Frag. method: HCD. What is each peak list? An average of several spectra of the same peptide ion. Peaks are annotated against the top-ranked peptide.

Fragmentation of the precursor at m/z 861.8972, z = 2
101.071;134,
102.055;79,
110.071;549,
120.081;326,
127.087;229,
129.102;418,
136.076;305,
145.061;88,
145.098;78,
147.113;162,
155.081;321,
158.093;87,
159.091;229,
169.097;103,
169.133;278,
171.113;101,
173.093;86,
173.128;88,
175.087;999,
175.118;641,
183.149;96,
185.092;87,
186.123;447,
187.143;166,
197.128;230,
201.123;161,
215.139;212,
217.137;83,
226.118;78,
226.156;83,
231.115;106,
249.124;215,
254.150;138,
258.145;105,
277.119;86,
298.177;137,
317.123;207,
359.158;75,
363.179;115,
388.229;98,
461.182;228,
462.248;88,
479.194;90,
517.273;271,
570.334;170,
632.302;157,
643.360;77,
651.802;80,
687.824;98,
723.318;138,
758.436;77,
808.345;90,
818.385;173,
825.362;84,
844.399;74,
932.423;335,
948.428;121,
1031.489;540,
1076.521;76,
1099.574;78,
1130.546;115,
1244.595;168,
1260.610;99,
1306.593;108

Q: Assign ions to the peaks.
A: y1 +R (175.12); y4 +AAA (388.23); y5 +E (517.27); y6 +D (632.30); y7 +W (818.39); y8 +N (932.42); y9 +V (1031.49); y10 +V (1130.55); y11 +N (1244.60); b2 +EF (277.12); b3 +W(+15.99) (479.19); y1-NH3 (158.09); b3-H2O (461.18); a1 (102.06); a2 (249.12); Imm-F (120.08); Imm-W (159.09)

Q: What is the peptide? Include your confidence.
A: EFW(+15.99)NVVNWDEAAAR
Match confidence: firm

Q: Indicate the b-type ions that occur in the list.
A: b2 and b3.

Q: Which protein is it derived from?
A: Superoxide dismutase [Mn] (sodA, P00448), residues 188 to 201.

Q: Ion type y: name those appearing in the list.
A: y1, y4, y5, y6, y7, y8, y9, y10 and y11.

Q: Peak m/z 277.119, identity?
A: Ion b2 is the peak at m/z 277.119: the first 2 residues (EF), charge 1+.